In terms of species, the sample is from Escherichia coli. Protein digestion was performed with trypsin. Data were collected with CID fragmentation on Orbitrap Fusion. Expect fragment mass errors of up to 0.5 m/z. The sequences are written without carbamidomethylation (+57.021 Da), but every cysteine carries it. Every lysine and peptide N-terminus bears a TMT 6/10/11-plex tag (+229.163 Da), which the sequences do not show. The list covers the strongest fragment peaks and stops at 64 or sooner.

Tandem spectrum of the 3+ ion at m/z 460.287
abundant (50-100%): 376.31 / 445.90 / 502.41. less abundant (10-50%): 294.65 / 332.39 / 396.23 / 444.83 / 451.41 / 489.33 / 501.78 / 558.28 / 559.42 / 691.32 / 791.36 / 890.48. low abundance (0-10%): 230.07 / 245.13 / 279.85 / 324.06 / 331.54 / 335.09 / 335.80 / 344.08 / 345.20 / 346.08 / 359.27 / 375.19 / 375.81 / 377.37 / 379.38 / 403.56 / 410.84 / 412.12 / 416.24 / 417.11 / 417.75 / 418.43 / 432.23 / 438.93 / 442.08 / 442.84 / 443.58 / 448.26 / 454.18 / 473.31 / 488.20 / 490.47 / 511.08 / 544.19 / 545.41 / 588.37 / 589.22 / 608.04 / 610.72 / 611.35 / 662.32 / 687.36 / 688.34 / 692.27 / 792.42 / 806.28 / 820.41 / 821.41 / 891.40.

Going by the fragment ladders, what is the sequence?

The precursor at m/z 460.287, charge 3+, has a neutral mass of 1377.839 Da.

Reading the y ions from the C-terminus, with water plus a proton (19.018) as the start:
y1 376.31: +357.29 = K(+229.16)
y2 489.33: +113.02 = L/I
y3 588.37: +99.04 = V
How far from the last y ion to MH+? 790.48 = residues not identified by this step

b ions read from the N-terminal end; the starting point is a proton (1.007):
b1 345.20: +344.19 = D with the terminal +229.16
b? 662.32: +317.12 = maybe M + W; order not shown
b? 791.36: +129.04 = E
b? 890.48: +99.12 = V
The last b ion falls 470.36 short of MH+ minus water, which corresponds to maybe K(+229.16) + L/I; order not shown

These singly charged ions give only part of the sequence: D{317.12}EVLK. L stands for leucine or isoleucine, which have the same mass.

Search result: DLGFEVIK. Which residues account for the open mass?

The gap of 317.12 is LGF, calculated 317.174.
Total: 1377.827 Da calculated, 1377.839 Da from the precursor.

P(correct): 98%
Marked peaks: 445.90 b6 2+, 376.31 y1, 502.41 b7 2+, 489.33 y2, 791.36 b5, 890.48 b6, 294.65 y3 2+, 396.23 b5 2+, 377.37 y1 13C, 792.42 b5 13C, 490.47 y2 13C, 891.40 b6 13C, 588.37 y3, 345.20 b1, 662.32 b4, 589.22 y3 13C